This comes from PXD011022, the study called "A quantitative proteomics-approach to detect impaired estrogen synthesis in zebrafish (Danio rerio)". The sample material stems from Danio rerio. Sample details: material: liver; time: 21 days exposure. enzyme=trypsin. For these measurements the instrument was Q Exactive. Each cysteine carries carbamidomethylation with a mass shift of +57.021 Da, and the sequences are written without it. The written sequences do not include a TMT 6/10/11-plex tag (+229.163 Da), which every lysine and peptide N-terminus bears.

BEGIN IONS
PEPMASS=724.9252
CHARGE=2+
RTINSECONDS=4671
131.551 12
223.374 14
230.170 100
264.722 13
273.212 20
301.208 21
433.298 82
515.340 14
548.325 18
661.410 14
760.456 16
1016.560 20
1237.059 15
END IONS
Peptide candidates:
1. ALTSWLDGK | 0.99
Modifications: only the fixed ones; Chemical formula: C61[13C]8H111N13[15N]2O18; Monoisotopic mass: 1447.8441 Da; Error: -5.7 ppm; Intensity explained: 81%; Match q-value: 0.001; Protein: Peptidyl-prolyl cis-trans isomerase (ppiaa, A0A8M1PHT1); Protein positions: 117-125; Taxon: Danio rerio
Explained peaks: 230.17: intact tag, 273.21: a1, 301.21: b1, 433.30: y2, 515.34: b3, 548.33: y3, 661.41: y4, 1016.56: b7